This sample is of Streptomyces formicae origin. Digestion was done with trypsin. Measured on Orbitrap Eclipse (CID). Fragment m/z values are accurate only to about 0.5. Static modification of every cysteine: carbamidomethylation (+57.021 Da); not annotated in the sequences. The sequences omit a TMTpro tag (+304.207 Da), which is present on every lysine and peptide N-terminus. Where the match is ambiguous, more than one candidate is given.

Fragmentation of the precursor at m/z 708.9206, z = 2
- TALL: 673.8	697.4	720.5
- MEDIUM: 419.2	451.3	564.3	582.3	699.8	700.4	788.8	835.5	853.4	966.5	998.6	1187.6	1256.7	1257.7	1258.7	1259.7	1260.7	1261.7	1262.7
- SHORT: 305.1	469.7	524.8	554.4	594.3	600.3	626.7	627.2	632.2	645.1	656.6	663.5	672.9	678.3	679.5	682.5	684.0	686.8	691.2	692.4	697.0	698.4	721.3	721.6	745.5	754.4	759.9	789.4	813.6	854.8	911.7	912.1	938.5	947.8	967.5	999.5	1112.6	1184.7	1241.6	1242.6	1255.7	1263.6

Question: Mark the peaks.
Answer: b1 (419.2); y1 (451.3); a2 (554.4); y2 or b2-H2O (564.3); b2 (582.3); y3 (663.5); b3 (697.4); b3 isotope (698.4); precursor-H2O++ (699.8); y4 (720.5); b4 (754.4); y5 (835.5); b5 (853.4); a6 (938.5); b6 (966.5); b6 isotope (967.5); y6 (998.6); y6 isotope (999.5)

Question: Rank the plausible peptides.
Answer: NYDGVLK, probability 99%

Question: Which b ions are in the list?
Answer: b1, b2, b3, b4, b5 and b6.

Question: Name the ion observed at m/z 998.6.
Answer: m/z 998.6 = y6; the last 6 residues (YDGVLK), charge 1+.

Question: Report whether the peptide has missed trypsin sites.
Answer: None were missed.